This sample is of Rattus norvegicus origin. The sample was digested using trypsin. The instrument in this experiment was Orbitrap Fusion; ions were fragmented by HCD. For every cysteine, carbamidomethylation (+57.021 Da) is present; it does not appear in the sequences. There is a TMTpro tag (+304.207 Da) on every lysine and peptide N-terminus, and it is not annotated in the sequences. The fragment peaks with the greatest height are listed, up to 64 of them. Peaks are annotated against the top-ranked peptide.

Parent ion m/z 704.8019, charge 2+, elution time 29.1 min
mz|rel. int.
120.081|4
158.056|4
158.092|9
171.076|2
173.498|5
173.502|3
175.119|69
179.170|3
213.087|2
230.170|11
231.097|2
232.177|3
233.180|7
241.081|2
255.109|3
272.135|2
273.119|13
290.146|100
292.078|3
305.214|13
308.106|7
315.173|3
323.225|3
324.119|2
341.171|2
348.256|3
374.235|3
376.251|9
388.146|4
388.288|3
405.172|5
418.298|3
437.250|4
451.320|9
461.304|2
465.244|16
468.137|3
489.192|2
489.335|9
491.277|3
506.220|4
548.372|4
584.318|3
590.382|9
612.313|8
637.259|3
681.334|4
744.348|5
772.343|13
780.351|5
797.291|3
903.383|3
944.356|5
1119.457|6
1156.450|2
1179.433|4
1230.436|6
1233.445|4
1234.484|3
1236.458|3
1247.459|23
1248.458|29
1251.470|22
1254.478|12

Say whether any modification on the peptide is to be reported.
Modifications to report: none.

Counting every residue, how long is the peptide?
Length: 8 residues.

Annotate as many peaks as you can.
y1 at 175.119; y2 at 290.146; y3 at 405.172; y4 at 506.220; y5 at 637.259; y6 at 797.291; y7 at 944.356; b1 at 465.244; b2 at 612.313; b3 at 772.343; b4 at 903.383; b6 at 1119.457; b7 at 1234.484; y1-NH3 at 158.092; y2-H2O at 272.135; y2-NH3 at 273.119; y3-NH3 at 388.146; y4-NH3 at 489.192; a1 at 437.250; a2 at 584.318; a3 at 744.348; int. CM at 292.078; int. FC at 308.106; F immonium at 120.081; whole tag at 305.214

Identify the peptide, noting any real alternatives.
CFCMTDDR (99%)

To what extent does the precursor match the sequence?
With a calculated m/z of 704.8026, the error comes to -0.9 ppm.